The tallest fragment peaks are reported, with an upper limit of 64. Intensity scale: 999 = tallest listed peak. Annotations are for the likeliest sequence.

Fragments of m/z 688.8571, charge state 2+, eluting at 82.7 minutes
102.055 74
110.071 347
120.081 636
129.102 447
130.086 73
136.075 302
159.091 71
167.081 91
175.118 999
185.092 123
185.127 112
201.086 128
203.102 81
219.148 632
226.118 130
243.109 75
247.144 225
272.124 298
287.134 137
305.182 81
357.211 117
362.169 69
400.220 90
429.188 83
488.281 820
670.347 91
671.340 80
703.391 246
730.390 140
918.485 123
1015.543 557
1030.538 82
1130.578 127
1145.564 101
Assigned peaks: y3 = 305.182, y7 = 703.391, y9 = 918.485, y10 = 1015.543, y11 = 1130.578, b2 = 247.144, b3 = 362.169, y1-H2O = 129.102, y1-NH3 = 130.086, a2 = 219.148, immonium E = 102.055, immonium F = 120.081
Peptide call: FVDPSQGLEVTGK (0.90)
Mods: none
Elemental formula: C61H97N15O21
Error: +0.9 ppm
Cleavages seen: 5 of 12
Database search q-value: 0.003
Specificity: one end was not made by the enzyme
Residues whose order the peaks leave open: F1-V2, S5-Q6, G7-V10, T11-K13

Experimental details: Protease for the digest: trypsin. The instrument in this experiment was Q Exactive Plus.